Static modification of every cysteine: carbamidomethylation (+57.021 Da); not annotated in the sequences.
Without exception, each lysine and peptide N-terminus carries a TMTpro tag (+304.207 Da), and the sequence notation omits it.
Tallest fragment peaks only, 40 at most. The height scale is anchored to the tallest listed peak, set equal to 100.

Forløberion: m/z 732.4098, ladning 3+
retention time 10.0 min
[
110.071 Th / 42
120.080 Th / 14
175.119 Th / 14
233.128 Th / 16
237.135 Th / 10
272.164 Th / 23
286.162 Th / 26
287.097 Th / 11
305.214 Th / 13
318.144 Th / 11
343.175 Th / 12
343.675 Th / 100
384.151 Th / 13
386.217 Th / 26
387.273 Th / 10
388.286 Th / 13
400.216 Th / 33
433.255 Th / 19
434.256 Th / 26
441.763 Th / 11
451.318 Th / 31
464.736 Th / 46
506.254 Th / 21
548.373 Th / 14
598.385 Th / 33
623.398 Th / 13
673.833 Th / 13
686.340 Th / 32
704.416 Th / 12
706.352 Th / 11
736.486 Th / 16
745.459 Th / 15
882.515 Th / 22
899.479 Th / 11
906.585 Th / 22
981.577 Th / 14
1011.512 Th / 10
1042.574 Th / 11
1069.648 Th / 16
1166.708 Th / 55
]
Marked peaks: y1 = 175.119, y3 = 387.273, y5 = 623.398, y6 = 736.486, y8 = 906.585, y9 = 1069.648, y10 = 1166.708, b1 = 434.256, b2²⁺ = 286.162, b3 = 686.340, b3²⁺ = 343.675, b4²⁺ = 400.216, b5²⁺ = 464.736, b9²⁺ = 673.833, b6-H2O = 1011.512, b6-H2O²⁺ = 506.254, HV internal = 237.135, PYG internal = 318.144, imm H = 110.071, tag ion = 305.214
Likeliest peptide: EHDIETPYGLLHVVIR (confidence 0.99)
PTMs: only the fixed ones
Calculated mass: 2194.2071 Da
Precursor error: +0.2 ppm
Bonds covered: 13 of 15
Measured neutral mass: 2194.208 Da
Stretches of unproven order: H12-V13, V14-I15

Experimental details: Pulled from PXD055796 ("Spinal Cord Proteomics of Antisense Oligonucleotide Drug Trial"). The material is from Homo sapiens. Experimental condition: run type: fraction series; material: spinal cord tissue; extract: high-pH reversed-phase peptide fraction; fraction: 87. The protease used was trypsin. The peptide ions were fragmented by HCD; the mass spectrometer was Orbitrap Astral.